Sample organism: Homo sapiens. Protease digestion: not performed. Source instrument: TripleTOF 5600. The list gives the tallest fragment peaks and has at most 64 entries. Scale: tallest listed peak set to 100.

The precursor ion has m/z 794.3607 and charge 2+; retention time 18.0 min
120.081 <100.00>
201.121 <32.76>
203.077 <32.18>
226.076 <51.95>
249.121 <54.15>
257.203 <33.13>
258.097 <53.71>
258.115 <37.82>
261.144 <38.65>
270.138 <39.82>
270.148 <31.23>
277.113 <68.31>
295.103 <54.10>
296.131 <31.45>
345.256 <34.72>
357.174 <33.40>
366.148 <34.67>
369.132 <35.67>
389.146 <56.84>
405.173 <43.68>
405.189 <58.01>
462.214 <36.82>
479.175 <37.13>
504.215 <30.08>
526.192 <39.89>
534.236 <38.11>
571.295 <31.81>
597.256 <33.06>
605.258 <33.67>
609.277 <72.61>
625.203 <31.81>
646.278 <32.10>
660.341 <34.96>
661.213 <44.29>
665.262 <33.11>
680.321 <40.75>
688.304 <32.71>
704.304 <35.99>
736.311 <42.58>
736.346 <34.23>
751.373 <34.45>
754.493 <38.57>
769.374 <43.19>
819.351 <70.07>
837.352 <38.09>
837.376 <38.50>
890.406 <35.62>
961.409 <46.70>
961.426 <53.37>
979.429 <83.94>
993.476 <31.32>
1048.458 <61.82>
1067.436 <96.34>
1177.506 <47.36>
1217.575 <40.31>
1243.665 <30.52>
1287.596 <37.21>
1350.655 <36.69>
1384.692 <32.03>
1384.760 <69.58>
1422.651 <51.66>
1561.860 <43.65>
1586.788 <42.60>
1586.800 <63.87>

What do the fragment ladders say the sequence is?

The neutral mass of the precursor (m/z 794.3607, 2+) is 1586.707 Da.

From a start of water plus a proton (19.018), the y ions read from the C-terminal end:
y2 261.144: +242.126 = possibly E + L/I, or K + N (order not shown)
y? 609.277: +348.133 = an unresolved gap
y? 680.321: +71.044 = A
y? 751.373: +71.052 = A
Between the last y ion and the whole peptide (MH+): 836.34 = an unresolved gap

From the N-terminus, the b series, with one proton (1.007) as its origin:
b2 277.113: +276.106 = possibly E + F (order not shown)
b3 405.173: +128.060 = Q
b5 665.262: +260.089 = possibly E + M (order not shown)
b6 736.311: +71.049 = A
b7 837.352: +101.041 = T
b9 979.429: +142.077 = possibly A + A

Sequence with mass gaps: <276.106>Q<260.089>ATAA<348.133><242.126>.

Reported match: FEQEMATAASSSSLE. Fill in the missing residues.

276.106 = FE (calculated 276.111)
260.089 = EM (calculated 260.083)
348.133 = SSSS (calculated 348.128)
242.126 = LE (calculated 242.127)
Total: 1586.677 Da calculated, 1586.707 Da from the precursor.

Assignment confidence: 0.99
Peak labels: 120.08 = F immonium; 249.12 = a2; 261.14 = y2; 277.11 = b2; 389.15 = internal QEM; 405.17 = b3; 504.22 = y5-18; 534.24 = b4; 609.28 = y6; 665.26 = b5; 680.32 = y7; 736.31 = b6; 751.37 = y8; 819.35 = b7-18; 837.35 = b7; 890.41 = b8-18; 961.41 = b9-18; 979.43 = b9; 1048.46 = b10-18; 1422.65 = b14-18